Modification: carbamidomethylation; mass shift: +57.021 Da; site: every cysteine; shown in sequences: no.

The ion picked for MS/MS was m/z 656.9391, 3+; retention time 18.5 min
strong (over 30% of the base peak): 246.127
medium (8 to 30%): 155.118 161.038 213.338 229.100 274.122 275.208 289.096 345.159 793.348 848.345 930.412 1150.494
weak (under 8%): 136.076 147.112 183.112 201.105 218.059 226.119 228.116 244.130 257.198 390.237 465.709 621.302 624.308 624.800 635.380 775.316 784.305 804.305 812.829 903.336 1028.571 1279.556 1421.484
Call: CLAGCQEGYHGDACDKK (prob. 99%)
Molecular formula: C78H121N25O29S3
Monoisotopic mass: 1967.7924 Da
Mass error: +1.5 ppm
Matched intensity: 74%
Cleavages seen: 9 of 16
Source protein: Uncharacterized protein (DPMN_091589, A0A9D4R041)
Location: 487-503
Species: Dreissena polymorpha
Neutral mass: 1967.795 Da
Fragment matches: 147.112 is y1+, 275.208 is y2+, 390.237 is y3+, 621.302 is y5+, 793.348 is y7+, 930.412 is y8+, 465.709 is y8++, 1150.494 is y10+, 812.829 is y14++, 848.345 is y15++, 274.122 is b2+, 345.159 is b3+, 257.198 is y2-H2O+, 775.316 is y13-H2O++, 804.305 is y14-NH3++, 903.336 is b16-NH3++, 246.127 is a2+, 218.059 is internal GC, 244.130 is internal DK, 289.096 is internal CQ, 136.076 is Y immonium

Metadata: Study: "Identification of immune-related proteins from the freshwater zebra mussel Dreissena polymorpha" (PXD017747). The sample originates from Dreissena polymorpha. Proteins were subjected to digestion with trypsin. Source instrument: Q Exactive HF.